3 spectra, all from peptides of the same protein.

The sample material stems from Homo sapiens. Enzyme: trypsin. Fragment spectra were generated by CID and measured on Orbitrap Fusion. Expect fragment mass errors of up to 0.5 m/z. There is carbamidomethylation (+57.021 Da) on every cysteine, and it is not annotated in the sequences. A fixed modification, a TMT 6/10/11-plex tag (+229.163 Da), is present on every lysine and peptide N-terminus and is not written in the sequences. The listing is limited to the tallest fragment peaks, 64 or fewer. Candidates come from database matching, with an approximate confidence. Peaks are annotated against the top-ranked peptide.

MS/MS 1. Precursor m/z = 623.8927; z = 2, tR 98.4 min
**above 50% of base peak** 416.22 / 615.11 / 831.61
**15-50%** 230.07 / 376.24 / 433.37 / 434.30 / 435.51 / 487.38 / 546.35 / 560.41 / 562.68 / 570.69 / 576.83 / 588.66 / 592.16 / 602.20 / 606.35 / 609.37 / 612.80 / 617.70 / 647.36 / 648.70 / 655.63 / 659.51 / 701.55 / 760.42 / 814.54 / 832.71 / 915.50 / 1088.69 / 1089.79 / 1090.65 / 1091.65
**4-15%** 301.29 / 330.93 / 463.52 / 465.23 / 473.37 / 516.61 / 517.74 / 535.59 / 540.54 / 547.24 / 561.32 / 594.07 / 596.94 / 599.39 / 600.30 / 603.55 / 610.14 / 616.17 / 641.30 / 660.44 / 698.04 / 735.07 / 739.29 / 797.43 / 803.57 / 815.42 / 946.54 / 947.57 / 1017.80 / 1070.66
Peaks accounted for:
ion	m/z
y1	376.24
y2	433.37
y3	546.35
y4	659.51
y5	760.42
y6	831.61
y7	946.54
b1	301.29
b2	416.22
b3	487.38
b5	701.55
b6	814.54
precursor-H2O²⁺	615.11
y2+i	434.30
y3+i	547.24
y4+i	660.44
b6+i	815.42
y6+i	832.71
Proposed sequence: ADATLIGK, very strong

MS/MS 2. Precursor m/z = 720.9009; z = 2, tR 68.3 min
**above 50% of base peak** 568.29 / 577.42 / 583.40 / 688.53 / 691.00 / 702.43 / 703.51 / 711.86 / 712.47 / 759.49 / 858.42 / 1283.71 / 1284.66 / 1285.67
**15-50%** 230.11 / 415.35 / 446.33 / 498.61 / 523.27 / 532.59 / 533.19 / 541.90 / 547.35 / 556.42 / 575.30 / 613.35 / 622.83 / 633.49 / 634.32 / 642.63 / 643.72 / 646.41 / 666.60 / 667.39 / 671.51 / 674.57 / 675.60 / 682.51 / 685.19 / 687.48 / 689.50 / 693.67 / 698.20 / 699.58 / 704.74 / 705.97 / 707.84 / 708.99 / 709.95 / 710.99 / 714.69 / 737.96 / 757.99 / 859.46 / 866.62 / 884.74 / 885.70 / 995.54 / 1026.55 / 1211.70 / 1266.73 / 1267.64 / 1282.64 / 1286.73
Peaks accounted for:
ion	m/z
y4	446.33
y5	583.40
y6	682.51
y8	866.62
y9	1026.55
b2	415.35
b3	575.30
b4	646.41
b5	759.49
b6	858.42
b7	995.54
b8²⁺	541.90
b10	1266.73
a3	547.35
precursor-H2O²⁺	711.86
b6+i	859.46
b10+i	1267.64
Proposed sequence: GQCALVHSALR, very strong

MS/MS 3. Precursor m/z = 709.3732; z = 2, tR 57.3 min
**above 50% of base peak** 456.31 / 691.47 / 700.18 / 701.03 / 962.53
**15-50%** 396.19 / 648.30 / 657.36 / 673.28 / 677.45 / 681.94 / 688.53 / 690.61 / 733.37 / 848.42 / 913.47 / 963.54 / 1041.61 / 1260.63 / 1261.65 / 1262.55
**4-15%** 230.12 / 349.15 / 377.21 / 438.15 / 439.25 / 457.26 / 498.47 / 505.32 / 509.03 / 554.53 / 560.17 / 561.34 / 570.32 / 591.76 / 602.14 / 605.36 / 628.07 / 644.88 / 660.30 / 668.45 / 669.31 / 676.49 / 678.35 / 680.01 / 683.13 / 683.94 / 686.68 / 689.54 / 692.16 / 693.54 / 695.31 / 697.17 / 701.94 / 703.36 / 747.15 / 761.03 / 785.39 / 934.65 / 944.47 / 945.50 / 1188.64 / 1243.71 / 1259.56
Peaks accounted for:
ion	m/z
y4	456.31
y5	570.32
y6	657.36
y7	785.39
y8	913.47
b1	377.21
b2	505.32
b5	848.42
b6	962.53
b9	1243.71
y4-H2O	438.15
y4-NH3	439.25
b6-H2O	944.47
b6-NH3	945.50
a3	605.36
a4	733.37
y9 or b7-H2O	1041.61
precursor-H2O²⁺	700.18
b6+i	963.54
Proposed sequence: FQQQSNPPSR, very strong

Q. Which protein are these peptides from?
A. Protein TANC1 (TANC1, Q9C0D5).